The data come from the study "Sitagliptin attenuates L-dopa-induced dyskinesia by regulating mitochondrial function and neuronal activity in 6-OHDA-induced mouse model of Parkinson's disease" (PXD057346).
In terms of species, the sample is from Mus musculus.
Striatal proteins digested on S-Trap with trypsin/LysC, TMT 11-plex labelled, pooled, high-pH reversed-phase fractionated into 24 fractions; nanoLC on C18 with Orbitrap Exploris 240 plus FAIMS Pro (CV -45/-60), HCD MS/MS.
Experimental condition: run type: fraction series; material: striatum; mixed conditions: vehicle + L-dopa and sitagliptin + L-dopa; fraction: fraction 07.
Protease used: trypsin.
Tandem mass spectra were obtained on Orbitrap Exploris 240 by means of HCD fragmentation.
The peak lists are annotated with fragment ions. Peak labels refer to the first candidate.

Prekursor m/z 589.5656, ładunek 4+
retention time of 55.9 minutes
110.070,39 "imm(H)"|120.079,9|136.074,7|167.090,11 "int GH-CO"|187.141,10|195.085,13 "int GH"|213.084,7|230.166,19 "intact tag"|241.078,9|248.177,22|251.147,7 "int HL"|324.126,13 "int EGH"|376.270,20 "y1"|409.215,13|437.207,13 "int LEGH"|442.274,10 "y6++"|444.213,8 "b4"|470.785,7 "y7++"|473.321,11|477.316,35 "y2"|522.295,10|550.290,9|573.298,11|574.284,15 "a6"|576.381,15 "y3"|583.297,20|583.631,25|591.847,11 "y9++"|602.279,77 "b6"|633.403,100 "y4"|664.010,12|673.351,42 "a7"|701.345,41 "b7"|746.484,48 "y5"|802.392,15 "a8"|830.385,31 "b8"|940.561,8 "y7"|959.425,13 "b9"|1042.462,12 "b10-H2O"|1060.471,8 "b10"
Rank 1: RTGETGVEETILEGHLGVTK[+229.1629] (0.99)
Molecular formula: C98[13C]4H172N27[15N]O35
Cleavages seen: 14 of 19
Residues the ladder does not order: R1-E4, T5-G6, L12-E13